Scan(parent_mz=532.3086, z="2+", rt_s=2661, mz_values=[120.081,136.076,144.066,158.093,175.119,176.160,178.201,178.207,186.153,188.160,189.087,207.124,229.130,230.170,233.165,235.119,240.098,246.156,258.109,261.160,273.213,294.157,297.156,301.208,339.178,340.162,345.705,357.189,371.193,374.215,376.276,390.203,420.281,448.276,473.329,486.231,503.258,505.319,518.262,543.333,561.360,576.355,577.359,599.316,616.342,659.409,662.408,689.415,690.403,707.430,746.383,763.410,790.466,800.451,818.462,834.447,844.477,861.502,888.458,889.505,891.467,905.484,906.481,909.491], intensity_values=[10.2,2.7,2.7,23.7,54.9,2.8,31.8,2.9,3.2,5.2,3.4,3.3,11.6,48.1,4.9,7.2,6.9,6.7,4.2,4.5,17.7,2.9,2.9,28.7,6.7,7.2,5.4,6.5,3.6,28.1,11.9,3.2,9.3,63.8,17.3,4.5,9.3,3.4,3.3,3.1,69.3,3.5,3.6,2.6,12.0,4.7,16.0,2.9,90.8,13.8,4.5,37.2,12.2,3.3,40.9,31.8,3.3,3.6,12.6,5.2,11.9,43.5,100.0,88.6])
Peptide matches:
#1 (+229.16)-AFLEQAR [confident]
PTMs: a TMT 6/10/11-plex tag on the N-terminus | Calculated monoisotopic mass: 1062.6025 Da | Precursor mass error: +0.2 ppm | Intensity explained: 59% | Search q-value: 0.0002
Fragment matches:
mz,ion
120.081,imm. F
158.093,y1-NH3
175.119,y1
229.130,y2-NH3
230.170,cleaved tag
233.165,int FL-CO
240.098,int EQ-H2O
246.156,y2
258.109,int EQ
261.160,int FL
273.213,a1
301.208,b1
357.189,y3-NH3
371.193,int LEQ
374.215,y3
390.203,int FLE
420.281,a2
448.276,b2
486.231,y4-NH3
503.258,y4
518.262,int FLEQ
561.360,b3
599.316,y5-NH3
616.342,y5
662.408,a4
690.403,b4
746.383,y6-NH3
763.410,y6
790.466,a5
800.451,b5-H2O
818.462,b5
861.502,a6
889.505,b6

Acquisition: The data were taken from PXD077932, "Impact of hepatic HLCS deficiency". In terms of species, the sample is from Mus musculus. Experimental condition: run type: fraction series; material: liver; genotype: Hlcs floxed; time: 24 h fasted; tmt mix: eGFP-injected control and iCre-injected Hlcs liver knockout; fraction: 5. Proteolytic enzyme: trypsin. Instrument and fragmentation method: Orbitrap Fusion Lumos, HCD.